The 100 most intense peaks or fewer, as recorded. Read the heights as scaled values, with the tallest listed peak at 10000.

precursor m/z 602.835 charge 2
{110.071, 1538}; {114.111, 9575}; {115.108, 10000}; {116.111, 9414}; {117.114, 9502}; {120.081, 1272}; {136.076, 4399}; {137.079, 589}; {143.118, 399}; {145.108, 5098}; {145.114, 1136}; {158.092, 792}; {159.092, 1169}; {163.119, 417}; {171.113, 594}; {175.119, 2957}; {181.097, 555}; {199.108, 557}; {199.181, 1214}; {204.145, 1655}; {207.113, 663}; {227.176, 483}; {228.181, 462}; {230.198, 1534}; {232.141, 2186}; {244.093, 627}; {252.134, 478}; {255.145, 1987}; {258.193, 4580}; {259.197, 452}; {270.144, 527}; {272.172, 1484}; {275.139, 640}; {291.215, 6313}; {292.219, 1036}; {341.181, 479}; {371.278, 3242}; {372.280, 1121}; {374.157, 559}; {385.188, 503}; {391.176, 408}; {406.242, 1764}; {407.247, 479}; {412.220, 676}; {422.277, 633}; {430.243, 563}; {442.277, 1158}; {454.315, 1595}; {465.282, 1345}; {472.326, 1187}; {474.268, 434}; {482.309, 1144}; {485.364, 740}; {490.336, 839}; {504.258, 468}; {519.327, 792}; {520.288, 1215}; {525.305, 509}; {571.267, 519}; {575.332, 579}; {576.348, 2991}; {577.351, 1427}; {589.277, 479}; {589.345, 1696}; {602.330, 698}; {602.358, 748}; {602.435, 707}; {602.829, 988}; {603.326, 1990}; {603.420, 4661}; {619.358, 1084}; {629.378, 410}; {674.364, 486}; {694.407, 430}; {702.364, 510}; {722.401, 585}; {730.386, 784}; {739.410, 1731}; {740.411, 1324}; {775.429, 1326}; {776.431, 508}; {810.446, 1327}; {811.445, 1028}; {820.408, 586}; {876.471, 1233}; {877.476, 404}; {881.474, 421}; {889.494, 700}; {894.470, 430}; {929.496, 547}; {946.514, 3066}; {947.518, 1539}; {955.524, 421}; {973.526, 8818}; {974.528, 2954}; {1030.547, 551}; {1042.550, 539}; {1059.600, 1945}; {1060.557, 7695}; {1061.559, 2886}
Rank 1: (itraq4)-SPTWFGIPR - 0.99
Matched intensity: 47%; Cleavages seen: 8 of 8; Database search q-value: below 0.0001; From protein: General transcription factor II-I (Gtf2i, Q9ESZ8); Protein positions: 620-628; Neutral mass: 1203.655 Da
Fragment assignments: tag reporter (114.111), tag reporter (115.108), tag reporter (116.111), tag reporter (117.114), F immonium (120.081), whole tag (145.108), y1-NH3+ (158.092), W immonium (159.092), y1+ (175.119), a1+ (204.145), b1+ (232.141), y2-NH3+ (255.145), y2+ (272.172), internal-PTW (385.188), internal-WFG (391.176), b3+ (430.243), y4+ (442.277), internal-WFGI (504.258), internal-PTWFG (589.277), y5+ (589.345), precursor++ (602.829), internal-PTWFGI (702.364), y6+ (775.429), y6+ M+1 (776.431), b6+ (820.408), y7+ (876.471), y7+ M+1 (877.476), y8+ (973.526), y8+ M+1 (974.528), b8+ (1030.547)

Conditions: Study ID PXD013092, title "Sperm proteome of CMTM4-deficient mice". Derived from Mus musculus. Sample conditions: material: sperm; itraq mix: Cmtm4 knockout and wild type. Proteolysis was carried out with trypsin. Run on Q Exactive.